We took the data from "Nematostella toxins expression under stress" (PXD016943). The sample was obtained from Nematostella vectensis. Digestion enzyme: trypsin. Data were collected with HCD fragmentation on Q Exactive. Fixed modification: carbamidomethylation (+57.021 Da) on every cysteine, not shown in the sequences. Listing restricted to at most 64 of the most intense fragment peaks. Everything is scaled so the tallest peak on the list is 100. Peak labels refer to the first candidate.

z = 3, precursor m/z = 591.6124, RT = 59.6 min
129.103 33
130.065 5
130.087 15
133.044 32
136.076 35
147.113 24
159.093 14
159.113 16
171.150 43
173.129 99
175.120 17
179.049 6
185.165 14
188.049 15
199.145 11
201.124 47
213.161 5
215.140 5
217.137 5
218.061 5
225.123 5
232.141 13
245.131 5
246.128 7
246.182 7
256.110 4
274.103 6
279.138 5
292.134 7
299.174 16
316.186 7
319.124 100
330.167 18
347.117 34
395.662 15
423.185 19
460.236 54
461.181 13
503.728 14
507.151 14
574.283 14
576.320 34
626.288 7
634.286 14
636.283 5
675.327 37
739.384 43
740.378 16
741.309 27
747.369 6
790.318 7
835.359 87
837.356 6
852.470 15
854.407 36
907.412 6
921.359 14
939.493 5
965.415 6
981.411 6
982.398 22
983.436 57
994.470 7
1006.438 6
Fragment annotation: 129.103 [y1-H2O], 130.087 [y1-NH3], 133.044 [a1], 136.076 [imm Y], 147.113 [y1], 246.182 [y2], 395.662 [b6²⁺], 461.181 [b7²⁺], 576.320 [y5], 739.384 [y6], 790.318 [b6], 852.470 [y7], 921.359 [b7]
Proposed sequence: CKRDDDMLYGCIVK - 90%
Mods: only the fixed ones
Molecular formula: C73H121N21O24S3
Monoisotopic mass: 1771.8055 Da
Bonds covered: 6 of 13
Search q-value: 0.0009
Species: Nematostella vectensis
Observed mass: 1771.815 Da
Order not shown by the fragments: C1-D6, G10-I12